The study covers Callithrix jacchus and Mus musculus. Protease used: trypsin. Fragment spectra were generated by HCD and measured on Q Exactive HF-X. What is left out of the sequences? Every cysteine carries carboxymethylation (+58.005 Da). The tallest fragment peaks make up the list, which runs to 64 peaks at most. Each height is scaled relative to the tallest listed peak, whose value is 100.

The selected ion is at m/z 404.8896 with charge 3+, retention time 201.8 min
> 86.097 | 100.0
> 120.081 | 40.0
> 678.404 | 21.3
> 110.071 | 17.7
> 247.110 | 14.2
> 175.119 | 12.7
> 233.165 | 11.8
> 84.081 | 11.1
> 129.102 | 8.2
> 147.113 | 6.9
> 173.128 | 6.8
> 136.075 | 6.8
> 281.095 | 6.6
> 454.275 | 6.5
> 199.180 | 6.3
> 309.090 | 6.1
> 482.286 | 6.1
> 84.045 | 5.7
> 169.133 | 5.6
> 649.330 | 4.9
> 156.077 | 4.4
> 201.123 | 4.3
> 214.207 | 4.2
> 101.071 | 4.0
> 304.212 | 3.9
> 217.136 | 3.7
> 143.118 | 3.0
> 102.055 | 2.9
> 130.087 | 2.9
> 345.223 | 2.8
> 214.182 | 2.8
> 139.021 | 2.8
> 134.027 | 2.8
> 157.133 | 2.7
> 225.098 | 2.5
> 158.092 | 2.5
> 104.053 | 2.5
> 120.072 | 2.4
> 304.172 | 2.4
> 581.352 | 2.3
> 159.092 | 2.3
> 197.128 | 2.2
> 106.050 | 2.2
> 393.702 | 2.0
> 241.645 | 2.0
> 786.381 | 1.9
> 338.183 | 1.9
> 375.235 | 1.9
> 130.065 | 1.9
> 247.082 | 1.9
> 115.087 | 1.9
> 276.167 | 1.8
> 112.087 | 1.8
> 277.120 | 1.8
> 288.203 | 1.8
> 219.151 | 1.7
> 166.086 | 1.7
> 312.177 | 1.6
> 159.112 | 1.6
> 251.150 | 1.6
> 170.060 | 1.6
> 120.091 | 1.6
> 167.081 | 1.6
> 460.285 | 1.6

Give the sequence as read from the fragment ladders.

The precursor appears at m/z 404.8896 with charge 3+; its neutral mass is 1211.647 Da.

y ladder from the C-terminus, baseline water + proton = 19.018:
y1 175.119: +156.101 = R
y2 288.203: +113.084 = L/I
y3 345.223: +57.020 = G
y4 482.286: +137.063 = H
y5 581.352: +99.066 = V
y6 678.404: +97.052 = P
The last y ion falls 534.25 short of MH+, which corresponds to an unassigned stretch

Combined: [534.25 Da]PVHGLR. These steps give only the mass of each gap. Any L could be I.

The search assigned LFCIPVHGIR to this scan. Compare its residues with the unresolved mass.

- LFC[+58.0055]I: calculated 534.251, observed 534.25
Total: 1211.648 Da calculated, 1211.647 Da from the precursor.

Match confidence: high
Matched peaks: y1 = 175.119, y2 = 288.203, y3 = 345.223, y4 = 482.286, y4²⁺ = 241.645, y5 = 581.352, y6 = 678.404, y1-NH3 = 158.092, a2 = 233.165, int. PV-CO = 169.133, int. PV = 197.128, int. FC-CO = 281.095, int. FC = 309.090, L/I immonium = 86.097, H immonium = 110.071, R-NH3 immonium = 112.087, F immonium = 120.081